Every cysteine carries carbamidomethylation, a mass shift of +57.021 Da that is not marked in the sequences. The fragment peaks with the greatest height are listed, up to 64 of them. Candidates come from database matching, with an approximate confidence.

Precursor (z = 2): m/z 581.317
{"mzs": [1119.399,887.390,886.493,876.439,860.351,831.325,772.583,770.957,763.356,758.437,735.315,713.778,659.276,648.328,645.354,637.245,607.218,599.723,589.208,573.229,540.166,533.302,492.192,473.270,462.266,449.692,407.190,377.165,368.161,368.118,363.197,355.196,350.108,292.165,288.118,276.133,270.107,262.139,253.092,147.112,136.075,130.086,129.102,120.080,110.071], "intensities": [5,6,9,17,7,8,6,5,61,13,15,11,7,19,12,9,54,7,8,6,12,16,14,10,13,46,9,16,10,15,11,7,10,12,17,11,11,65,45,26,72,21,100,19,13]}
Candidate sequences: {"FQQLTAPSAAK": "fairly high"}
PTMs: none; Chemical formula: C52H84N14O16; Theoretical neutral mass: 1160.6190 Da; Share of listed intensity explained: 25%; Cleavages seen: 5 of 10; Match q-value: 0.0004
Peaks accounted for: y1 at 147.112, y5 at 473.270, y7 at 645.354, y8 at 758.437, y9 at 886.493, b2 at 276.133, y1-H2O at 129.102, y1-NH3 at 130.086, F immonium at 120.080
Probably co-isolated: ADTLDDAVTSR (2+, m/z 582.28): b3 at 288.118, y3 at 363.197, y4 at 462.266, y5 at 533.302, y6 at 648.328, y7 at 763.356, y8 at 876.439

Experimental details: Digestion enzyme: trypsin. Fragmentation: HCD; instrument: Orbitrap Fusion Lumos.